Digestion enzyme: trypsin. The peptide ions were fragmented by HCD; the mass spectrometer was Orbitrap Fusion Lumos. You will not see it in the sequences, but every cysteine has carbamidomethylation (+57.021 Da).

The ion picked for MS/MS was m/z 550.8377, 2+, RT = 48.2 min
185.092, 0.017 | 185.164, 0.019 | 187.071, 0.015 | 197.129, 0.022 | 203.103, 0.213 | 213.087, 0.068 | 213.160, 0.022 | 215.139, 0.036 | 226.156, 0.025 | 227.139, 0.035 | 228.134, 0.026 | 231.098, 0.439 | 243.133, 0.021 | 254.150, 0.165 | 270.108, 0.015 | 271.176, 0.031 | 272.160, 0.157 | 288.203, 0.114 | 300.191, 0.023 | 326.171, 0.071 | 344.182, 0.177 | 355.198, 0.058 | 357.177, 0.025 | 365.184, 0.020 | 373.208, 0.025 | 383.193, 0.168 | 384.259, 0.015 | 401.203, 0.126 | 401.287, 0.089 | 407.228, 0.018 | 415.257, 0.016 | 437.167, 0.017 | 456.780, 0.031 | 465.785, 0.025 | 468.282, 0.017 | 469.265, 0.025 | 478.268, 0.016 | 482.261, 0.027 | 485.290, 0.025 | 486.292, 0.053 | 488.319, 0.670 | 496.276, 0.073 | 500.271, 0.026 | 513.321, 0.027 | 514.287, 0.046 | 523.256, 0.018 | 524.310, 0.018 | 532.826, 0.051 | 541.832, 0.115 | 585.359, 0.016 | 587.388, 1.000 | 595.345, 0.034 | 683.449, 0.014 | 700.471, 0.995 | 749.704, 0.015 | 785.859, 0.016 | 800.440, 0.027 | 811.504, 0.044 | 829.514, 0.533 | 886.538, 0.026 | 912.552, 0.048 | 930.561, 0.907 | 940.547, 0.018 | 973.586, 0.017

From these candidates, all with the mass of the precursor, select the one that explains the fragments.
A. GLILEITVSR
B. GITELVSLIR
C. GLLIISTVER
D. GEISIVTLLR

B, namely GITELVSLIR. How many b and y ions match? 2 for A, 12 for B, 2 for C and 4 for D.

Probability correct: 99%
Annotation: 185.16 int(LV-28); 197.13 int(IT-18); 203.10 int(TE-28); 213.09 int(TE-18); 213.16 int(LV); 215.14 int(IT); 231.10 int(TE); 243.13 int(EL); 254.15 b3-18; 271.18 y2-17; 272.16 b3; 288.20 y2; 300.19 int(LVS); 326.17 int(ITE-18); 344.18 int(ITE); 373.21 a4; 383.19 b4-18; 384.26 y3-17; 401.20 b4; 401.29 y3; 415.26 y7^2; 456.78 y8-18^2; 465.79 y8^2; 486.29 a5; 488.32 y4; 496.28 b5-18; 513.32 y9-18^2; 514.29 b5; 541.83 precursor-18^2; 587.39 y5; 595.35 b6-18; 683.45 y6-17; 700.47 y6; 811.50 y7-18; 829.51 y7; 912.55 y8-18; 930.56 y8